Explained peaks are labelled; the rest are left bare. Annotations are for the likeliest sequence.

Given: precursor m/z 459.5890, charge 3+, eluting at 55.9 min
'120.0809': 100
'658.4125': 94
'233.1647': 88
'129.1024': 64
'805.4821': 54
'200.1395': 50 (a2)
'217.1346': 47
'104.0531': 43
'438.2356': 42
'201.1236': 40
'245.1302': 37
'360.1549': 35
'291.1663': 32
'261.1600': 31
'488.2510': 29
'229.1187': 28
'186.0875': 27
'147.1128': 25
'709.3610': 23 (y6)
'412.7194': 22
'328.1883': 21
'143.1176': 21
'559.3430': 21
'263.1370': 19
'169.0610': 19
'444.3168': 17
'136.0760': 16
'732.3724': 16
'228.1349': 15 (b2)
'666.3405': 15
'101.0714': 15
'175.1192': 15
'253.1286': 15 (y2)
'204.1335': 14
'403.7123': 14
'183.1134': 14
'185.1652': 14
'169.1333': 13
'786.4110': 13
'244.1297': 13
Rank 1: NLVDLIDNVKPH
Chance of being right: 0.40
Other candidates: something unlisted, probability 0.60

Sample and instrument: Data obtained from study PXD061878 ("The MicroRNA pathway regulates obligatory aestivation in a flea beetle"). Derived from Psylliodes chrysocephalus. Conditions of this sample: material: whole body, adult females (pool of 4). Digestion protease: trypsin. Precursors were fragmented using HCD; instrument: Q Exactive.